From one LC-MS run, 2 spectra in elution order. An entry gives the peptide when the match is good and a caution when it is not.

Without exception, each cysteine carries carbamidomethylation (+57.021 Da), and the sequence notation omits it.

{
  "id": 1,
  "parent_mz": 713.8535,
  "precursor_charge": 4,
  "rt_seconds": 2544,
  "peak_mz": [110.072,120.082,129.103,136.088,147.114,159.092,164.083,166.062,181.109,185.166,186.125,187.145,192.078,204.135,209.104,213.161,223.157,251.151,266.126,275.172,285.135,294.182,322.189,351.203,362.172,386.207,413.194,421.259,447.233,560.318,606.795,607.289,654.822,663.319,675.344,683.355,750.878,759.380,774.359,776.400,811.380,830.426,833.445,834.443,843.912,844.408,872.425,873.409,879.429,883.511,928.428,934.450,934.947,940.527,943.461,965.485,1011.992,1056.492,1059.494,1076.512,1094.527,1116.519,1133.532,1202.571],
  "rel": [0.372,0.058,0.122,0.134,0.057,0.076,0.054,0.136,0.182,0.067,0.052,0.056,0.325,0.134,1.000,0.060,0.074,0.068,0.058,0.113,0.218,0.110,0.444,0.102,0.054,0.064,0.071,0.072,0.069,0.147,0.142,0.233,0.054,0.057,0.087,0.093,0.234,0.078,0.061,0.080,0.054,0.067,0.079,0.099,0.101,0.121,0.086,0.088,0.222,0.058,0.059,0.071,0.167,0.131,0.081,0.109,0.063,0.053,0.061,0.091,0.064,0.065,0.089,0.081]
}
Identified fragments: y1 at 147.11 | y2 at 204.14 | y3 at 275.17 | y10 at 1202.57 | y13++ at 750.88 | y15++ at 843.91 | y16++ at 879.43 | y17++ at 943.46 | y18++ at 1011.99 | y21+++ at 811.38 | y22+++ at 844.41 | b2 at 209.10 | b3 at 322.19 | b4 at 421.26 | b6 at 683.36 | b7 at 830.43 | y1-H2O at 129.10 | y2-H2O at 186.13 | y4-NH3 at 386.21 | y17-H2O++ at 934.45 | y17-NH3++ at 934.95 | y19-H2O++ at 1076.51 | a2 at 181.11 | internal-IV-CO at 185.17 | internal-IV at 213.16 | internal-HI-CO at 223.16 | internal-HI at 251.15 | internal-HQ at 266.13 | internal-FH at 285.14 | internal-VFD at 362.17 | internal-FHQ at 413.19 | immonium H at 110.07 | immonium F at 120.08
Putative peptide: AHIVFDFHQAADGIQEQQRQ(deam)EQAGK
Confidence in the match: 25%
Other possibilities: AHIVFDFHQAADGIQEQ(deam)QRQEQAGK (25%); AHIVFDFHQAADGIQEQQ(deam)RQEQAGK (20%); AHIVFDFHQAADGIQEQQRQEQ(deam)AGK (20%)
Positional isomers that this scan does not fully resolve.
Source protein: Adenylosuccinate synthetase isozyme 2 (ADSS2, P30520); Organism: Homo sapiens

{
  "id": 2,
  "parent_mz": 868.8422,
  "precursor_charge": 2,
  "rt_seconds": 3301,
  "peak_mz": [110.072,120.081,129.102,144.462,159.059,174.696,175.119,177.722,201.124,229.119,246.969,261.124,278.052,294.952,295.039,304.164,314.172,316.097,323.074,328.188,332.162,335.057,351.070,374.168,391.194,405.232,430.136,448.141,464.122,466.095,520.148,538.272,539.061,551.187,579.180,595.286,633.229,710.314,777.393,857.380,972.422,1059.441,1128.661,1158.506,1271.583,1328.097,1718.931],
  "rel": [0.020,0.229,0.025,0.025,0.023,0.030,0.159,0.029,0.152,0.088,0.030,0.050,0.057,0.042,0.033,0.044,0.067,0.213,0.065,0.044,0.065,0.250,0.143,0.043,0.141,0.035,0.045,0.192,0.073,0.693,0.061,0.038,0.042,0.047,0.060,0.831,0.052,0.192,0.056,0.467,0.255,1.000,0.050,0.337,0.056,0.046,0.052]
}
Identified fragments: y1 at 175.12 | y2 at 304.16 | y3 at 391.19 | y4 at 538.27 | y5 at 595.29 | y6 at 710.31 | y7 at 857.38 | y8 at 972.42 | y9 at 1059.44 | y10 at 1158.51 | y11 at 1271.58 | y3-NH3 at 374.17 | internal-DL-CO at 201.12 | internal-DL at 229.12 | internal-DLV at 328.19 | immonium F at 120.08
Putative peptide: (carb)-M(ox)CDLVSDFDGFSER
Confidence in the match: 90%
Matched intensity: 60%; Source protein: Adenylosuccinate synthetase isozyme 2 (ADSS2, P30520); Organism: Homo sapiens; Residues whose order the peaks leave open: M1-D3

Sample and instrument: The sample originates from Homo sapiens. Peptides were generated by digestion with trypsin. Fragment ions were generated by HCD.